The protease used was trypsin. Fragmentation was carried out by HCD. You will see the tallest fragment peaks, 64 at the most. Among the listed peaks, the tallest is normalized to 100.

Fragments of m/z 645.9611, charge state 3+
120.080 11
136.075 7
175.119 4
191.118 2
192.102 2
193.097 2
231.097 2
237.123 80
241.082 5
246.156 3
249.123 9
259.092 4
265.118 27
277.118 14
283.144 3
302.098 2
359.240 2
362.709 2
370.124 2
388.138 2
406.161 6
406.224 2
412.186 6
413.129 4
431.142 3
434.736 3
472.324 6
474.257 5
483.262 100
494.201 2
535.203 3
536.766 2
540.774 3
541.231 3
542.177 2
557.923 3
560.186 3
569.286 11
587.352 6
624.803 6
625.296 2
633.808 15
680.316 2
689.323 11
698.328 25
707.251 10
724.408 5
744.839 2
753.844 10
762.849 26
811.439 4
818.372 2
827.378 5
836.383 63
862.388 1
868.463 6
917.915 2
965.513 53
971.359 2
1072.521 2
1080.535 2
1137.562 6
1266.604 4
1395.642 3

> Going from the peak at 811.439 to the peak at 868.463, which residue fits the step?
For a gap of 57.024, the match is glycine (G), with residue mass 57.021.

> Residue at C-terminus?
R = arginine.

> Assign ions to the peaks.
y1 +R: 175.12
y2 +A: 246.16
y3 +L: 359.24
y4 +L: 472.32
y5 +D: 587.35
y6 +H: 724.41
y6(2+): 362.71
y7 +S: 811.44
y7(2+): 406.22
y8 +G: 868.46
y8(2+): 434.74
y9 +P: 965.51
y9(2+): 483.26
y10 +D: 1080.54
y10(2+): 540.77
y11 +G: 1137.56
y11(2+): 569.29
y12 +E: 1266.60
y12(2+): 633.81
y13 +E: 1395.64
y13(2+): 698.33
y14(2+) +E: 762.85
y15(2+) +F: 836.38
y15(3+): 557.92
y16(2+) +Y: 917.92
b2 +TY: 265.12
b3 +F: 412.19
b4 +E: 541.23
b8: 971.36
y9-H2O(2+): 474.26
y12-H2O(2+): 624.80
y12-NH3(2+): 625.30
y13-H2O(2+): 689.32
y14-H2O(2+): 753.84
y15-H2O(2+): 827.38
a2: 237.12
int EE-CO: 231.10
int EE-H2O: 241.08
int FE-CO: 249.12
int EE: 259.09
int FE: 277.12
int EGD: 302.10
int FEE: 406.16
int EEGD: 431.14
int PGSHD: 494.20
int FEEE: 535.20
imm F: 120.08
imm Y: 136.08

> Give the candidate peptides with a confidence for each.
TYFEEEGDPGSHDLLAR
Match probability: 0.99